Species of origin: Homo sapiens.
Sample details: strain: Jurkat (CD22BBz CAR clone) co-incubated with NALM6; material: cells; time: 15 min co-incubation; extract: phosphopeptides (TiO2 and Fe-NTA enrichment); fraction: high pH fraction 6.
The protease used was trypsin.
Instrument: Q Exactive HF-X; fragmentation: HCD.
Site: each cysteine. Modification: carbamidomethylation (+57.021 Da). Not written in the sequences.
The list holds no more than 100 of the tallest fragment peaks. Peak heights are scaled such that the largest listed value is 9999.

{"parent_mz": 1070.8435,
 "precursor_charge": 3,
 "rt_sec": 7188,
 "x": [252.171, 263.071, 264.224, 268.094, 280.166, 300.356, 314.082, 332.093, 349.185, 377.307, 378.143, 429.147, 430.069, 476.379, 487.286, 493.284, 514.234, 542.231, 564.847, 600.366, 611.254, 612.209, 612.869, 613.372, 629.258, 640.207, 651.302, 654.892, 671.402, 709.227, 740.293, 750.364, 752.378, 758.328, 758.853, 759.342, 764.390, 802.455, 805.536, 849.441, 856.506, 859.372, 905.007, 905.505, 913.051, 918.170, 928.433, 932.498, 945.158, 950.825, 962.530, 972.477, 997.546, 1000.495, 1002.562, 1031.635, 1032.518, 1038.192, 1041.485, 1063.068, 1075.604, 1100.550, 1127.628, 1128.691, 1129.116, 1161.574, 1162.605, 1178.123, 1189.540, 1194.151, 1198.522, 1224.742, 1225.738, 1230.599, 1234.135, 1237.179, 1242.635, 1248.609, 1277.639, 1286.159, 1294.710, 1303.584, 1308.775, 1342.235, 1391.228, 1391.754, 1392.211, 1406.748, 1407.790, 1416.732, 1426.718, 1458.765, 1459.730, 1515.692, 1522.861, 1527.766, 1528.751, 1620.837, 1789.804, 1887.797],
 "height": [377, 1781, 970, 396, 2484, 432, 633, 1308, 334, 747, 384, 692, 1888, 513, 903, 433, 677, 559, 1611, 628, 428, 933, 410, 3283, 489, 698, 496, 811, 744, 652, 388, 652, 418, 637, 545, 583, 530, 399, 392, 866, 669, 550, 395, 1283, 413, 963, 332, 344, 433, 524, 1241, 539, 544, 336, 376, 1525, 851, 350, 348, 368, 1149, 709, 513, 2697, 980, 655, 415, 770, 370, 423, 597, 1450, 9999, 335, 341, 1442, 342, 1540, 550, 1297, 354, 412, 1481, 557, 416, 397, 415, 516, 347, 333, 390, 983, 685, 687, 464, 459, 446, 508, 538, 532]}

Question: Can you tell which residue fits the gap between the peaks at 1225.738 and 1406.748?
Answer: The gap amounts to 181.010; the matching residue is threonine (T) with phosphorylation at residue mass 181.014.

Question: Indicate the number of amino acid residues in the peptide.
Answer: A total of 28 residues.

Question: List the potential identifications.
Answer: DM(ox)S(ph)PLSETEMALGK(+4)DVT(ph)PPPETEVVLIK(+4)
Estimated confidence: 99%

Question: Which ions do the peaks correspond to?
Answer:
264.224,y2
377.307,y3
476.379,y4
805.536,y7
1031.635,y9
1128.691,y10
564.847,y10^2
1225.738,y11
613.372,y11^2
1406.748,y12
1620.837,y14
905.505,y16^2
997.546,y18^2
1063.068,y19^2
1178.123,y21^2
1242.635,y22^2
1286.159,y23^2
1391.228,y25^2
263.071,b2
430.069,b3
640.207,b5
1308.775,y12-H3PO4
654.892,y12-H3PO4^2
1522.861,y14-H3PO4
856.506,y16-H3PO4^2
913.051,y17-H3PO4^2
1234.135,y22-NH3^2
1237.179,y23-H3PO4^2
1277.639,y23-NH3^2
1342.235,y25-H3PO4^2
332.093,b3-H3PO4
429.147,b4-H3PO4
542.231,b5-H3PO4
629.258,b6-H3PO4
709.227,b6-H2O
1887.797,b17-H3PO4
612.209,a5
1038.192,p-H3PO4^3
378.143,int(S(ph)PL)
651.302,int(PPPETE)

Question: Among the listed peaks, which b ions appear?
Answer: b2, b3 and b5.

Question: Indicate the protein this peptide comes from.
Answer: Microtubule-associated protein 4 (MAP4, P27816), residues 505 to 532.

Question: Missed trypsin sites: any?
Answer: No site was missed.